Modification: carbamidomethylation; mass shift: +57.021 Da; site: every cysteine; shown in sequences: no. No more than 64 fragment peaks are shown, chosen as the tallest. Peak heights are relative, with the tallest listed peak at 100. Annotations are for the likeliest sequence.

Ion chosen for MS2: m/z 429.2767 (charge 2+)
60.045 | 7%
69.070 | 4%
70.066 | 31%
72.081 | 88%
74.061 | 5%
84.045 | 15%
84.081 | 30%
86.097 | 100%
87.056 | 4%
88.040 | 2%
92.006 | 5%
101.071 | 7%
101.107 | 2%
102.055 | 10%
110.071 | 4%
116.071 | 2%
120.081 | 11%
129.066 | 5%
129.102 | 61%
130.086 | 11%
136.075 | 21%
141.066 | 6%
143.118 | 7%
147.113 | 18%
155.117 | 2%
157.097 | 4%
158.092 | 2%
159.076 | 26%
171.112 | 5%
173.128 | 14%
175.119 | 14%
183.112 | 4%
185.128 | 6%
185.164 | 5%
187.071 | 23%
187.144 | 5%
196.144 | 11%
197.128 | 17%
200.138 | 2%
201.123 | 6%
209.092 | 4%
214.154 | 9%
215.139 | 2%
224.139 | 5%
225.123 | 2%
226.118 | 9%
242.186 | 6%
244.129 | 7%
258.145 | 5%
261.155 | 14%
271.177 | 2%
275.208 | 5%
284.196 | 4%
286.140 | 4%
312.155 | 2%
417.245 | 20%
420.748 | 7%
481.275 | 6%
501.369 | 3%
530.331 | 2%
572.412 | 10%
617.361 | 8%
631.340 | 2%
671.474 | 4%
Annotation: y1 (147.113) | y2 (275.208) | y5 (572.412) | y6 (671.474) | b2 (187.071) | b3 (286.140) | y1-H2O (129.102) | y1-NH3 (130.086) | a1 (88.040) | a2 (159.076) | a3 (258.145) | internal AV-CO (143.118) | internal AV (171.112) | internal AL (185.128) | internal LK (242.186) | internal VAL (284.196) | Imm-V (72.081) | Imm-K-NH3 (84.081) | Imm-L/I (86.097) | Imm-K (101.107)
Candidate: DAVALLKK
Reliability: 0.95
PTMs: none | Calculated monoisotopic mass: 856.5382 Da | Error: +0.7 ppm | Backbone bonds with an ion: 4 of 7 | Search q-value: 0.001 | Neutral mass: 856.539 Da

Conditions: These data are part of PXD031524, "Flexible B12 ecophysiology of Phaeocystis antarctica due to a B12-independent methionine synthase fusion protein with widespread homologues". This one is from Phaeocystis antarctica. Proteolysis was carried out with trypsin. The peptides were measured on Q Exactive.